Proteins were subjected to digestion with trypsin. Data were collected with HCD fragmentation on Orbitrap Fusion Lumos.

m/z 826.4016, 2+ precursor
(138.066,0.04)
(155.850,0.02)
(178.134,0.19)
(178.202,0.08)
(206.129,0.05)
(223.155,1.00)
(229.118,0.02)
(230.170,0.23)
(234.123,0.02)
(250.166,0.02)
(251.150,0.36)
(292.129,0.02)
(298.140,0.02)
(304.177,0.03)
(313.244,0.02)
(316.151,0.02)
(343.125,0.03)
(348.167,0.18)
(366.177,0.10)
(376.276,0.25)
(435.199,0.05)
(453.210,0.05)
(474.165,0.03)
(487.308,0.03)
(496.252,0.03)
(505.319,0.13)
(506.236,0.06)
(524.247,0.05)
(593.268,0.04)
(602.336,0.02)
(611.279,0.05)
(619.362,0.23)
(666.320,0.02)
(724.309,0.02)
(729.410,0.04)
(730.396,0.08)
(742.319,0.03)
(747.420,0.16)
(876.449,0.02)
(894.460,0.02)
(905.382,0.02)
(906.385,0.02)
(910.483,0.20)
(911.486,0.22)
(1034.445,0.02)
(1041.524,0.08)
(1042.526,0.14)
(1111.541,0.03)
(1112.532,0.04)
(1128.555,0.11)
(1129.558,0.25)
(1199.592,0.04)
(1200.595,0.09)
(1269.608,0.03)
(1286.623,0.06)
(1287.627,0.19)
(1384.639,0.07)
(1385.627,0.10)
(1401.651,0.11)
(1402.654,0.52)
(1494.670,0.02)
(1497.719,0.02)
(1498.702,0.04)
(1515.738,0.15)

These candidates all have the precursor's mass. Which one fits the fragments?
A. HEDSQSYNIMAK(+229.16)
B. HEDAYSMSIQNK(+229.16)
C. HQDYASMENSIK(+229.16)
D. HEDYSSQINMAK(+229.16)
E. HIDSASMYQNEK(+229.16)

Answer: E
Matched b and y fragment ions: 1 for A, 2 for B, 1 for C, 1 for D and 17 for E.

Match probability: 99%
Fragment matches: a2 (223.155), internal ID (229.118), tag ion (230.170), b2 (251.150), internal YQ (292.129), internal IDS-H2O (298.140), internal IDS (316.151), b3-H2O (348.167), b3 (366.177), y1 (376.276), b4-H2O (435.199), b4 (453.210), y2-H2O (487.308), a5 (496.252), y2 (505.319), b5-H2O (506.236), b5 (524.247), b6-H2O (593.268), y3-NH3 (602.336), b6 (611.279), y3 (619.362), b7-H2O (724.309), y4-H2O (729.410), y4-NH3 (730.396), b7 (742.319), y4 (747.420), b8 (905.382), b8+i (906.385), y5 (910.483), y5+i (911.486), y6 (1041.524), y7 (1128.555), y8 (1199.592), y9-NH3 (1269.608), y9 (1286.623), y10 (1401.651), y11-NH3 (1497.719)